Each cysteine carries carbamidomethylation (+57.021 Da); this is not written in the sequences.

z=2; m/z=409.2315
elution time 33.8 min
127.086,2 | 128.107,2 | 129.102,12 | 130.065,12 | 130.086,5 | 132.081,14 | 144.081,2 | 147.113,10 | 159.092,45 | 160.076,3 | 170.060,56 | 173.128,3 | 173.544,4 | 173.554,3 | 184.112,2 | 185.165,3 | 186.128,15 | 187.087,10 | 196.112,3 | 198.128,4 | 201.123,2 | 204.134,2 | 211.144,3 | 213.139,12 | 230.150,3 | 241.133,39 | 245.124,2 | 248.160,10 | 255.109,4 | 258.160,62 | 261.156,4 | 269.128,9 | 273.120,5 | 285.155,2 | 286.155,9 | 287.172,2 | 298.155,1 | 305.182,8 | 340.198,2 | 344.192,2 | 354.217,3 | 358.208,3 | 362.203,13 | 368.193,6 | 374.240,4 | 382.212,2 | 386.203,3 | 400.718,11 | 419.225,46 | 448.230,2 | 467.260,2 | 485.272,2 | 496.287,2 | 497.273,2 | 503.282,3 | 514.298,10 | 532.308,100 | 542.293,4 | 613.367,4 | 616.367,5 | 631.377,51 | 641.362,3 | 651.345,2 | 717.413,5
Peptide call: WVLNGTK 99%
Precursor mass error: -1.1 ppm
Explained intensity: 59%
Cleavages seen: 6 of 6
Species: Mus musculus
Specificity: one end was not made by the enzyme
Order not shown by the fragments: none
Peak identities:
129.102 y1-H2O
130.086 y1-NH3
147.113 y1
159.092 imm(W)
230.150 y2-H2O
248.160 y2
255.109 int(NGT-H2O)
258.160 a2
273.120 int(NGT)
285.155 int(LNG)
286.155 b2
287.172 y3-H2O
305.182 y3
386.203 int(LNGT)
400.718 precursor-NH3 2+
419.225 y4
514.298 y5-H2O
532.308 y5
613.367 y6-H2O
631.377 y6

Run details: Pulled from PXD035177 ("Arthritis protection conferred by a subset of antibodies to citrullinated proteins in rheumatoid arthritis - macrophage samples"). The biological material was derived from Mus musculus. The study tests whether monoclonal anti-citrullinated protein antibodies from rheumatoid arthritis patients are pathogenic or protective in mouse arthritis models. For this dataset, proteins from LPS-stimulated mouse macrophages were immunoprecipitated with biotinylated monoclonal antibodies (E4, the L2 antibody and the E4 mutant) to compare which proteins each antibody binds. Sample details: material: macrophage protein extract; treatment: LPS stimulation overnight; dose: 500 ng/ml LPS; extract: immunoprecipitation with biotinylated monoclonal antibody. The protease used was trypsin. Fragmentation by HCD; spectra measured on Orbitrap Fusion Lumos.